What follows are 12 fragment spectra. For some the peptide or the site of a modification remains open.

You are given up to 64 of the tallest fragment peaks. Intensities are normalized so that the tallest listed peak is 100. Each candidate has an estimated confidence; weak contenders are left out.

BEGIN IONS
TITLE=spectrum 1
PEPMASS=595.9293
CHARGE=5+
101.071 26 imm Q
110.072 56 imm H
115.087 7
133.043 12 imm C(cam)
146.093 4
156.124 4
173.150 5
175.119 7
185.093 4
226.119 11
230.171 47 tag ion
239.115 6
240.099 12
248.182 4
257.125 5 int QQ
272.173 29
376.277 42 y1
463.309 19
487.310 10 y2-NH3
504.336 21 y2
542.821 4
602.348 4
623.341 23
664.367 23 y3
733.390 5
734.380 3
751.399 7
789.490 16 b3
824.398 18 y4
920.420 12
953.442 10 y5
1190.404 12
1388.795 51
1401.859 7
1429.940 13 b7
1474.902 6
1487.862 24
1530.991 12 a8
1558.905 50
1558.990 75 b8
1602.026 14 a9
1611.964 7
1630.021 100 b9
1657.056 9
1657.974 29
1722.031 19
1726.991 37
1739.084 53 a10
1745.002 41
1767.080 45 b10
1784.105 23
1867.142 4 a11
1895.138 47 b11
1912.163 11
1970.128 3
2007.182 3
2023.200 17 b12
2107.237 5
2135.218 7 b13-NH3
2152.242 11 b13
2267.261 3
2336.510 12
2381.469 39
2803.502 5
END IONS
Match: (+229.16)-SK(+229.16)DVK(+229.16)LAEAHQQEC(+57.02)C(+57.02)QK(+229.16)
How sure: 99%
Next best: none
Modifications: a TMT 6/10/11-plex tag on the N-terminus, a TMT 6/10/11-plex tag on K2, a TMT 6/10/11-plex tag on K5, carbamidomethylation on C14, carbamidomethylation on C15 and a TMT 6/10/11-plex tag on K17; Chemical formula: C115[13C]16H219N31[15N]4O38S2; Calculated mass: 2974.6140 Da; Species: Homo sapiens

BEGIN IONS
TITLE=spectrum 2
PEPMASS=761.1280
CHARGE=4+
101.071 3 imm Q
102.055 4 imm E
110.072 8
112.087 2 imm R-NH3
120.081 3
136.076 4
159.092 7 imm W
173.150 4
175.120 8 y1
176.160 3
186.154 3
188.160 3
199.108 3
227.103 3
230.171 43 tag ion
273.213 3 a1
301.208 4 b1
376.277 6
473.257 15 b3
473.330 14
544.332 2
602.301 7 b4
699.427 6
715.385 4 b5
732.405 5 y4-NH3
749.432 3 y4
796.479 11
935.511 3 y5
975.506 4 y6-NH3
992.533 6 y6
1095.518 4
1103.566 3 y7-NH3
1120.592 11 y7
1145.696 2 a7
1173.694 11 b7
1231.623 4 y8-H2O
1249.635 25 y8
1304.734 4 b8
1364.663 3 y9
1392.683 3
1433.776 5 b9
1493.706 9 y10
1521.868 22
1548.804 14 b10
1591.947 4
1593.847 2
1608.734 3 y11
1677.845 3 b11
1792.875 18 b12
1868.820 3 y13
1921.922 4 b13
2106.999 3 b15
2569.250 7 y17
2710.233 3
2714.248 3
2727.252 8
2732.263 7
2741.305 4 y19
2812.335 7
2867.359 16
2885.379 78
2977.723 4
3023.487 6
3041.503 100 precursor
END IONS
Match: (+229.16)-AGDELTK(+229.16)MEDEDEQGWC(+57.02)K(+229.16)GR
How sure: 99%
Next best: none
Modifications: a TMT 6/10/11-plex tag on the N-terminus, a TMT 6/10/11-plex tag on K7, carbamidomethylation on C17 and a TMT 6/10/11-plex tag on K18; Chemical formula: C119[13C]12H208N31[15N]3O44S2; Calculated mass: 3040.4839 Da; Species: Homo sapiens

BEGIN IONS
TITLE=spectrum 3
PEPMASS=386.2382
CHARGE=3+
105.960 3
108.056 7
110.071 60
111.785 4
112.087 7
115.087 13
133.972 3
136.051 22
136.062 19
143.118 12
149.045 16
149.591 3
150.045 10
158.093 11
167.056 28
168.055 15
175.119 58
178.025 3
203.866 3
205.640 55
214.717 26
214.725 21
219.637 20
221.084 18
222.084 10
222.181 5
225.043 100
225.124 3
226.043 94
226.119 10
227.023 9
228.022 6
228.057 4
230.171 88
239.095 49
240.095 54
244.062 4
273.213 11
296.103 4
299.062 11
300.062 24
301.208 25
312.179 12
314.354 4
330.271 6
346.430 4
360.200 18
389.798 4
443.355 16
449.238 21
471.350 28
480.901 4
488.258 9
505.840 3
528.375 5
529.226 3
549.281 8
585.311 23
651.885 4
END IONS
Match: no confident match

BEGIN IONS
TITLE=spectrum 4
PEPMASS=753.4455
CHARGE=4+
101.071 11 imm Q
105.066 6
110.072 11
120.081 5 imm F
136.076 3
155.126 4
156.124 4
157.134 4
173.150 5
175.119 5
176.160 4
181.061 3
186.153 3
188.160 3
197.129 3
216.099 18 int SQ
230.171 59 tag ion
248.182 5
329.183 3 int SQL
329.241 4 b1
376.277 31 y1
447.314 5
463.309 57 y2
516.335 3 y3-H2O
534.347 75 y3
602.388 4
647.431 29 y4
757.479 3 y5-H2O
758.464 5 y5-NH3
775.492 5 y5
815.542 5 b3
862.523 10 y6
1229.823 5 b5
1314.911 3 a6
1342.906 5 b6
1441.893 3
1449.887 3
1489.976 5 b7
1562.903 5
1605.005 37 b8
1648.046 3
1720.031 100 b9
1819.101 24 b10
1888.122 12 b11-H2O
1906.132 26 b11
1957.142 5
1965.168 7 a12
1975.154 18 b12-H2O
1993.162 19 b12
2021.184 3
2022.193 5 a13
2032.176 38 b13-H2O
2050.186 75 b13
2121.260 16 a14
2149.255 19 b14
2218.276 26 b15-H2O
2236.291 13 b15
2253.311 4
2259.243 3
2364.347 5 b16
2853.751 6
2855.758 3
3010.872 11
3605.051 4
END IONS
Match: (+229.16)-VK(+229.16)EGK(+229.16)IFDDVSSGVSQLASK(+229.16)
How sure: 99%
Next best: none
Modifications: a TMT 6/10/11-plex tag on the N-terminus, a TMT 6/10/11-plex tag on K2, a TMT 6/10/11-plex tag on K5 and a TMT 6/10/11-plex tag on K20; Chemical formula: C123[13C]16H232N28[15N]4O40; Calculated mass: 3009.7522 Da; Species: Homo sapiens

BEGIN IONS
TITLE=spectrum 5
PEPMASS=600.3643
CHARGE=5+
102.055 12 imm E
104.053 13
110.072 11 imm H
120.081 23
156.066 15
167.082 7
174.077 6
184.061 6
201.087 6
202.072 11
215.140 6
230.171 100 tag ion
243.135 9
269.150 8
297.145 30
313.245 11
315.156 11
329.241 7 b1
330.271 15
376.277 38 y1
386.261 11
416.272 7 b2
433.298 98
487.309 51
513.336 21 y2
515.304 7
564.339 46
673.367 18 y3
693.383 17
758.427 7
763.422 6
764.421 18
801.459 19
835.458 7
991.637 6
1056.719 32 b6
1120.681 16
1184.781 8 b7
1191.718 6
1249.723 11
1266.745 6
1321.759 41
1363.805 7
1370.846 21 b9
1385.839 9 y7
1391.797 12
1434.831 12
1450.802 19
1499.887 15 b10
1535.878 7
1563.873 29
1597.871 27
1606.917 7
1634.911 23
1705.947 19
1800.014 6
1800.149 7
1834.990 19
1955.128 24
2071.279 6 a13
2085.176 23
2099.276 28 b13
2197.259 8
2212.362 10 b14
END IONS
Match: (+229.16)-VSIAVK(+229.16)QADEIEK(+229.16)ILC(+57.02)HK(+229.16)
How sure: 98%
Next best: none
Modifications: a TMT 6/10/11-plex tag on the N-terminus, a TMT 6/10/11-plex tag on K6, a TMT 6/10/11-plex tag on K13, carbamidomethylation on C16 and a TMT 6/10/11-plex tag on K18; Chemical formula: C123[13C]16H237N29[15N]4O36S; Calculated mass: 2996.7868 Da; Species: Homo sapiens

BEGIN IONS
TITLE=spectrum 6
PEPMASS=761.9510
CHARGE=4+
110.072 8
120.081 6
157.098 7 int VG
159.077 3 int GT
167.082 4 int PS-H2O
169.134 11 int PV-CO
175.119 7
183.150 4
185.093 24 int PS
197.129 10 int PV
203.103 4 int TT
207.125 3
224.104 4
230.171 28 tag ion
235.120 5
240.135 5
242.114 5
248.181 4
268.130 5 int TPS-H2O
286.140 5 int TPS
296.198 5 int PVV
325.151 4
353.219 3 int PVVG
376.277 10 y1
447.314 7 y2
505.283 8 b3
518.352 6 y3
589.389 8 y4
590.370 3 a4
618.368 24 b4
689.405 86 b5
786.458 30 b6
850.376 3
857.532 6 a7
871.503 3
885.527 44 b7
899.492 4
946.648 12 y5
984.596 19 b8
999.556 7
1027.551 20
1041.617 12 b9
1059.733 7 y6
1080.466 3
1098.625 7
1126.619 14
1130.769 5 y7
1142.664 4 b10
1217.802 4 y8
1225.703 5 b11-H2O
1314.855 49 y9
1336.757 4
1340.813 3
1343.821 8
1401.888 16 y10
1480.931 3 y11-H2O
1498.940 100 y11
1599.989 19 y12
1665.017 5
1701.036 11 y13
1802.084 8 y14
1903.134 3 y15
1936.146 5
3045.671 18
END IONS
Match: (+229.16)-TSSLAPVVGTTTTTPSPSAIK(+229.16)AAAK(+229.16)
How sure: 99%
Next best: none
Modifications: a TMT 6/10/11-plex tag on the N-terminus, a TMT 6/10/11-plex tag on K21 and a TMT 6/10/11-plex tag on K25; Chemical formula: C126[13C]12H237N30[15N]3O42; Calculated mass: 3043.7738 Da; Species: Homo sapiens

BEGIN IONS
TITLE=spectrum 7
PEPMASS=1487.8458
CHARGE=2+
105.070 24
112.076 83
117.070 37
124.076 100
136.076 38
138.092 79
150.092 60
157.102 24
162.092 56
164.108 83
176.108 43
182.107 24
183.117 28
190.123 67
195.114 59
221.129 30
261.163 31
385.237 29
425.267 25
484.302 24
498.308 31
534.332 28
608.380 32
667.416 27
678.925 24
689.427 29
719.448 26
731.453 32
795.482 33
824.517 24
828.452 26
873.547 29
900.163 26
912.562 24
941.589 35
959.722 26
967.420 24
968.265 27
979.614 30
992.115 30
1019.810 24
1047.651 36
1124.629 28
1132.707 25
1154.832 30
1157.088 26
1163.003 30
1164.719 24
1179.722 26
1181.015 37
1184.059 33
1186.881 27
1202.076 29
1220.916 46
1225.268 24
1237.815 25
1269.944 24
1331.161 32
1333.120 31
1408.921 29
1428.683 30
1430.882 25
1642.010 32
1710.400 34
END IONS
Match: no reliable match

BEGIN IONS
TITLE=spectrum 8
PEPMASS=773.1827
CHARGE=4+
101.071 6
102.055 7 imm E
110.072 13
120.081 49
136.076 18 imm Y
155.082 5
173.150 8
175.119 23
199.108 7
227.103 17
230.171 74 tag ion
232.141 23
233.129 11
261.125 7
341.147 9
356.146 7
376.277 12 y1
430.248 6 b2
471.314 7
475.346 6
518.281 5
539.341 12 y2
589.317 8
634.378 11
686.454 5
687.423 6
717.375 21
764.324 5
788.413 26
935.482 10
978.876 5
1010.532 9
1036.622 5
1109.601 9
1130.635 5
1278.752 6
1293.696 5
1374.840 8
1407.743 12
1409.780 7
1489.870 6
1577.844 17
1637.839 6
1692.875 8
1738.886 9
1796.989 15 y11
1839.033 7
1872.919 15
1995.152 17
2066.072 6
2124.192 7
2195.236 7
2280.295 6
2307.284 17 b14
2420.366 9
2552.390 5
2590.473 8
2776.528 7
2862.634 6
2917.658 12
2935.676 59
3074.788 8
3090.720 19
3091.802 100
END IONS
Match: (+229.16)-AELYEK(+229.16)TDK(+229.16)LDEALEDYK(+229.16)
How sure: 55%
Next best: none

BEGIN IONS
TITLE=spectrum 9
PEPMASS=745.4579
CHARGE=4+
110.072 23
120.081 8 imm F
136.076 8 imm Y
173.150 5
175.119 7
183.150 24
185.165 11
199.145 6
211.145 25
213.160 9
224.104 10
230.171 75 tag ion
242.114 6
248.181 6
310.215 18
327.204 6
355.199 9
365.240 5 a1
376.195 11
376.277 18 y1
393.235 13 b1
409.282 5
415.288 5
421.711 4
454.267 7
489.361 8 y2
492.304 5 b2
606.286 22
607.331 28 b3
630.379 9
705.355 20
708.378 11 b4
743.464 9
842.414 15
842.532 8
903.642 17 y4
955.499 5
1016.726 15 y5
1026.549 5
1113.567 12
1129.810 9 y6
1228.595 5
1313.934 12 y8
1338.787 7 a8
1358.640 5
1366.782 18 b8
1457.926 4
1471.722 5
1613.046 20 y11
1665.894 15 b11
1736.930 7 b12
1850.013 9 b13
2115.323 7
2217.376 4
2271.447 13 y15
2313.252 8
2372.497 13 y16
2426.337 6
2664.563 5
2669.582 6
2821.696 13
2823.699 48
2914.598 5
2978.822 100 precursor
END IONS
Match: (+229.16)-YVDTPFGK(+229.16)PSDALILGK(+229.16)IK(+229.16)
How sure: 99%
Next best: none
Modifications: a TMT 6/10/11-plex tag on the N-terminus, a TMT 6/10/11-plex tag on K8, a TMT 6/10/11-plex tag on K17 and a TMT 6/10/11-plex tag on K19; Chemical formula: C129[13C]16H236N26[15N]4O35; Calculated mass: 2977.8028 Da; Species: Homo sapiens

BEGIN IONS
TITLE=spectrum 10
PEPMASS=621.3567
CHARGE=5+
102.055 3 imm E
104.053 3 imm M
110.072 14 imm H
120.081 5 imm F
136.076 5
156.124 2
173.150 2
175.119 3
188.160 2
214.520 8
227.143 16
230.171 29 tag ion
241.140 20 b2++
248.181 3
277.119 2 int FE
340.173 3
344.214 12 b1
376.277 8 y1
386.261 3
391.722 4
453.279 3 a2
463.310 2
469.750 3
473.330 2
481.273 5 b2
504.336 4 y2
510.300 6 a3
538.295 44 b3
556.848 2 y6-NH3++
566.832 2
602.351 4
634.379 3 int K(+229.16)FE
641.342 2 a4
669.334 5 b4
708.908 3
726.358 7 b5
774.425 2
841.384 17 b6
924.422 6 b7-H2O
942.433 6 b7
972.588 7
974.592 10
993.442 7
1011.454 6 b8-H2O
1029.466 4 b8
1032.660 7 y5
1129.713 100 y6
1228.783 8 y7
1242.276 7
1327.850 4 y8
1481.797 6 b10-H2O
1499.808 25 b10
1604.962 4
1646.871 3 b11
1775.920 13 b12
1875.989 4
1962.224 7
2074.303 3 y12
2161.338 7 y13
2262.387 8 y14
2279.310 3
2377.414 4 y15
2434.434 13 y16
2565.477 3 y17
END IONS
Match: (+229.16)-NHGMGDTSIK(+229.16)FEVVPGK(+229.16)NQK(+229.16)
How sure: 99%
Next best: none
Modifications: a TMT 6/10/11-plex tag on the N-terminus, a TMT 6/10/11-plex tag on K10, a TMT 6/10/11-plex tag on K17 and a TMT 6/10/11-plex tag on K20; Chemical formula: C126[13C]16H232N32[15N]4O38S; Calculated mass: 3101.7467 Da; Species: Homo sapiens

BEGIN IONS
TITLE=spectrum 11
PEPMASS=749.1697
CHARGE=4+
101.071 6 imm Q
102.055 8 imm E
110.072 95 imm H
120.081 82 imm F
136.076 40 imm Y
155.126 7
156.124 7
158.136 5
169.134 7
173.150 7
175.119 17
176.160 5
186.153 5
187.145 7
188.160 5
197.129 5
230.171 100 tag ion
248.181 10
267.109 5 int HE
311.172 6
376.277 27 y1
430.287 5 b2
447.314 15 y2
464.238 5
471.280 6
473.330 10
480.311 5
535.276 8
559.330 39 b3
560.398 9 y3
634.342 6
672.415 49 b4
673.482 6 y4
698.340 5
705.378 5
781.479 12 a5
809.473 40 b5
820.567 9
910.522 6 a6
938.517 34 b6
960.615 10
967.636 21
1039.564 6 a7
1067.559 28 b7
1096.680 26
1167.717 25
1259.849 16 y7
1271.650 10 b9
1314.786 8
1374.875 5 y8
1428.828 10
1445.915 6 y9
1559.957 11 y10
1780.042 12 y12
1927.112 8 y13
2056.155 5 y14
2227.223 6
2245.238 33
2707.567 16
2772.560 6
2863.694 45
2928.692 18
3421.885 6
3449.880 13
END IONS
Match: (+229.16)-SLELHEEFGYNADTQK(+229.16)LLAK(+229.16)
How sure: 99%
Next best: none
Modifications: a TMT 6/10/11-plex tag on the N-terminus, a TMT 6/10/11-plex tag on K16 and a TMT 6/10/11-plex tag on K20; Chemical formula: C127[13C]12H220N29[15N]3O40; Calculated mass: 2992.6478 Da; Species: Homo sapiens

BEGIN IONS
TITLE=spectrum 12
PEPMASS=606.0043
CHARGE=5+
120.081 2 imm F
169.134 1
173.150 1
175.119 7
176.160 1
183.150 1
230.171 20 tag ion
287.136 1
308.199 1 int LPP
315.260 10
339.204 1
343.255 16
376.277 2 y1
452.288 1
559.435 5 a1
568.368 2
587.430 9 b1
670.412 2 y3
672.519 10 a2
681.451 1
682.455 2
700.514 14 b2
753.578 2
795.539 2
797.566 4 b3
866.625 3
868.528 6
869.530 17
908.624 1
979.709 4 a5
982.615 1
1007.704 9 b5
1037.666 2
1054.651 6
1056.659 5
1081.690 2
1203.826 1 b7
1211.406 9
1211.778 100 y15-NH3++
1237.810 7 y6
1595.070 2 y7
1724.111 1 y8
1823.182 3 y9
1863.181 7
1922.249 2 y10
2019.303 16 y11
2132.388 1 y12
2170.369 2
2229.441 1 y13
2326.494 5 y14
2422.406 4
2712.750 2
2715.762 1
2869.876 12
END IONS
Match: (+229.16)-K(+229.16)LPPLPVVEK(+229.16)PK(+229.16)LFFK(+229.16)
How sure: 99%
Next best: none
Modifications: a TMT 6/10/11-plex tag on the N-terminus, a TMT 6/10/11-plex tag on K1, a TMT 6/10/11-plex tag on K10, a TMT 6/10/11-plex tag on K12 and a TMT 6/10/11-plex tag on K16; Chemical formula: C135[13C]20H254N25[15N]5O29; Calculated mass: 3024.9846 Da; Species: Homo sapiens

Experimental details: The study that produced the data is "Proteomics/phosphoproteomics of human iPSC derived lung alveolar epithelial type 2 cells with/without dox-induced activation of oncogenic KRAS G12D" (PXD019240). The biological source of the sample is Homo sapiens. Protein cleavage by trypsin. Spectra were acquired on Q Exactive HF-X. Processing: isotope clusters collapsed and converted to charge 1; other peaks left as measured.